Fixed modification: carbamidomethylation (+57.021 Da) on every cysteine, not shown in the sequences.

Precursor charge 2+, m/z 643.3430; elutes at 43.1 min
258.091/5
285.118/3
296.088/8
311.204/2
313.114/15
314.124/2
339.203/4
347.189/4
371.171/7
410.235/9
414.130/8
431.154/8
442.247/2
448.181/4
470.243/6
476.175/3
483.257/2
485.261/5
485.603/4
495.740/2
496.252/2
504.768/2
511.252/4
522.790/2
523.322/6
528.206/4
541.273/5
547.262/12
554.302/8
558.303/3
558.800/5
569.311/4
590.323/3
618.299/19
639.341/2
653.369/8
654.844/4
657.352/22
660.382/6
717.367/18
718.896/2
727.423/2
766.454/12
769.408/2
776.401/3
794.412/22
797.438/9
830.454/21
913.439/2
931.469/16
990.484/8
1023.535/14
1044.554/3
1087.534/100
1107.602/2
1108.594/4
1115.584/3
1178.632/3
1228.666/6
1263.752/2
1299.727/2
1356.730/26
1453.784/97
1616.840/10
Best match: VVPCLVAPM[Oxidation]AGR (99%)
Formula: C55H96N16O15S2 | Theoretical neutral mass: 1284.6682 Da | Error: +2.5 ppm | From protein: Filamin B (FLNB, E1BKX7) | Species: Bos taurus | Precursor neutral mass: 1284.671 Da | Stretches of unproven order: P8-R12
Assigned peaks:
258.091/5 unknown
285.118/3 unknown
296.088/8 unknown
311.204/2 unknown
313.114/15 unknown
314.124/2 unknown
339.203/4 unknown
347.189/4 unknown
371.171/7 internal PCL
410.235/9 unknown
414.130/8 unknown
431.154/8 unknown
442.247/2 unknown
448.181/4 unknown
470.243/6 internal VPCL
476.175/3 unknown
483.257/2 unknown
485.261/5 unknown
485.603/4 unknown
495.740/2 y9 2+
496.252/2 unknown
504.768/2 unknown
511.252/4 unknown
522.790/2 unknown
523.322/6 unknown
528.206/4 unknown
541.273/5 unknown
547.262/12 y5
554.302/8 y6-CH4SO
558.303/3 unknown
558.800/5 unknown
569.311/4 b5
590.323/3 unknown
618.299/19 y6
639.341/2 unknown
653.369/8 y7-CH4SO
654.844/4 unknown
657.352/22 unknown
660.382/6 unknown
717.367/18 y7
718.896/2 unknown
727.423/2 unknown
766.454/12 y8-CH4SO
769.408/2 unknown
776.401/3 unknown
794.412/22 unknown
797.438/9 unknown
830.454/21 y8
913.439/2 unknown
931.469/16 unknown
990.484/8 y9
1023.535/14 y10-CH4SO
1044.554/3 unknown
1087.534/100 y10
1107.602/2 unknown
1108.594/4 unknown
1115.584/3 unknown
1178.632/3 unknown
1228.666/6 unknown
1263.752/2 unknown
1299.727/2 unknown
1356.730/26 unknown
1453.784/97 unknown
1616.840/10 unknown

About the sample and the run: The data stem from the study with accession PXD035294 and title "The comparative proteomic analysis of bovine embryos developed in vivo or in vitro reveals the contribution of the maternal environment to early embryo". The origin of the sample is Bos taurus. The sample: material: pool of 4 embryos; time: blastocyst. Digestion of the proteins employed trypsin. The mass spectrometer used for acquisition was timsTOF.